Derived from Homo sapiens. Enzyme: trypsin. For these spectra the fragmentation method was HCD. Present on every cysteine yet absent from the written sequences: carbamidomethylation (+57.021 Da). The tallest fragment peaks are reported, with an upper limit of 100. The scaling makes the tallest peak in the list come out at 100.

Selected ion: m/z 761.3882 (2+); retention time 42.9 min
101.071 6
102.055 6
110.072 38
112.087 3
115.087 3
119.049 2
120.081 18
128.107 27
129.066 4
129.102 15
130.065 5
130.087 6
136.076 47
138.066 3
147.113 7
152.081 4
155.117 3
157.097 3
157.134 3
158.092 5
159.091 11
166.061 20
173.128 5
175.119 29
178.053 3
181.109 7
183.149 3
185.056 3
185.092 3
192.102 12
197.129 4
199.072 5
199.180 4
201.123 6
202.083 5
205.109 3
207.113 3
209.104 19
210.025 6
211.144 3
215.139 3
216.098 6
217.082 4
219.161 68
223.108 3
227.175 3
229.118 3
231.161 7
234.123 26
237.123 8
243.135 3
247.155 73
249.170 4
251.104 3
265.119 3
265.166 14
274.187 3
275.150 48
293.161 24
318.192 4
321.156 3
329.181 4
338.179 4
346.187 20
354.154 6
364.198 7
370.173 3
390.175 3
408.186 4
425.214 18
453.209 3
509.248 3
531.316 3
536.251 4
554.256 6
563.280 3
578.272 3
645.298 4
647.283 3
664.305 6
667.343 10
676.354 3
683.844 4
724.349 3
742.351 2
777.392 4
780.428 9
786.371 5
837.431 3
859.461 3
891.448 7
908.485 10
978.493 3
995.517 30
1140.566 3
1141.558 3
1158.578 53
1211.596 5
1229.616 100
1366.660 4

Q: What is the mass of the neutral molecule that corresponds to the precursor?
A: Multiplying (m/z − 1.00728) by 2 gives a neutral mass of 1520.762 Da.

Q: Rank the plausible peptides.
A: (ac)-IHAYSQLLESYR (99%)

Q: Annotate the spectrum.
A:
imm Q	101.071
imm E	102.055
imm H	110.072
imm R-NH3	112.087
a1	128.107
imm Y	136.076
y1-NH3	158.092
y1	175.119
HA-CO internal	181.109
ES-H2O internal	199.072
LL-CO internal	199.180
HA internal	209.104
LE-CO internal	215.139
SQ internal	216.098
ES internal	217.082
YS-CO internal	223.108
LL internal	227.175
LE internal	243.135
YS internal	251.104
a2	265.166
b2-H2O	275.150
b2	293.161
y2-NH3	321.156
SQL internal	329.181
y2	338.179
b3-H2O	346.187
b3	364.198
y3-NH3	408.186
y3	425.214
b4-H2O	509.248
y4-H2O	536.251
y4	554.256
y5	667.343
y11²⁺	683.844
b6-H2O	724.349
b6	742.351
y6	780.428
b7-H2O	837.431
y7-NH3	891.448
y7	908.485
y8-NH3	978.493
y8	995.517
y9-H2O	1140.566
y9-NH3	1141.558
y9	1158.578
y10-H2O	1211.596
y10	1229.616